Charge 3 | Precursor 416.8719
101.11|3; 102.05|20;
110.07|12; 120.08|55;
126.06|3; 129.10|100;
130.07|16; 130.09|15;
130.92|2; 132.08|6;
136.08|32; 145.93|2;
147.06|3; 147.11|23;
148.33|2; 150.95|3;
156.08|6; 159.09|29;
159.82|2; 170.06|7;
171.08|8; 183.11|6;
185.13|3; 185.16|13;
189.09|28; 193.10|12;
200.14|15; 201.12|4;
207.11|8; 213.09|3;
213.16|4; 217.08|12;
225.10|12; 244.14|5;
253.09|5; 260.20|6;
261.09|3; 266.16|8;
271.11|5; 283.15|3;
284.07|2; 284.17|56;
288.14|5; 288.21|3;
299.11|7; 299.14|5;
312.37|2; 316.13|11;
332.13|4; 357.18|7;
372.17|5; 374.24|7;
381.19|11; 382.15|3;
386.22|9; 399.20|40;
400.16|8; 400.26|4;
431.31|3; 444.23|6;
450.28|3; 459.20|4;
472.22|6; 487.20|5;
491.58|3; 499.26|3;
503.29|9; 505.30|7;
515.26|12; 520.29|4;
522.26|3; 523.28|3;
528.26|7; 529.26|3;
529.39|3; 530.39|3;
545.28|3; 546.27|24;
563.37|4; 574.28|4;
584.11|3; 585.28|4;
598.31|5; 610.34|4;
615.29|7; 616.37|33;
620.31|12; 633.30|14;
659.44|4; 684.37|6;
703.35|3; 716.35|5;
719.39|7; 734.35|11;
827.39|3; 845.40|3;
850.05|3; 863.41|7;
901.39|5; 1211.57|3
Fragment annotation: 129.10 y1-H2O, 284.17 y2, 120.08 immonium F, 399.20 y3, 159.09 immonium W, 546.27 y4, 147.11 y1, 102.05 immonium E, 200.14 b2, 130.09 y1-NH3, 633.30 y5, 110.07 immonium H, 515.26 b4, 734.35 y6, 381.19 y3-H2O, 386.22 b3, 266.16 y2-H2O, 400.16 internal-FN[Deamidated]H, 615.29 y5-H2O, 444.23 internal-KWE, 183.11 b2-NH3, 598.31 b5-H2O, 101.11 immonium K
Matches:
1. AKWETSFN[Deamidated]HK (prob. 99%)
PTMs: deamidation on N8
Elemental formula: C57H81N15O17
Calculated monoisotopic mass: 1247.5935 Da
Precursor mass error: +0.3 ppm
Explained intensity: 51%
Cleavages seen: 8 of 9
Protein match: Plasma serine protease inhibitor (SERPINA5, P05154)
Location: 207-216
Species: Homo sapiens
Observed mass: 1247.594 Da
Order not shown by the fragments: A1-K2

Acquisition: Material from Homo sapiens was analysed. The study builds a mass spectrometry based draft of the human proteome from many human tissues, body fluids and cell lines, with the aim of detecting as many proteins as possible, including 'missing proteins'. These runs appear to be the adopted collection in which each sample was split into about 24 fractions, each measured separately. Proteolytic enzyme: trypsin. The method of fragmentation was HCD.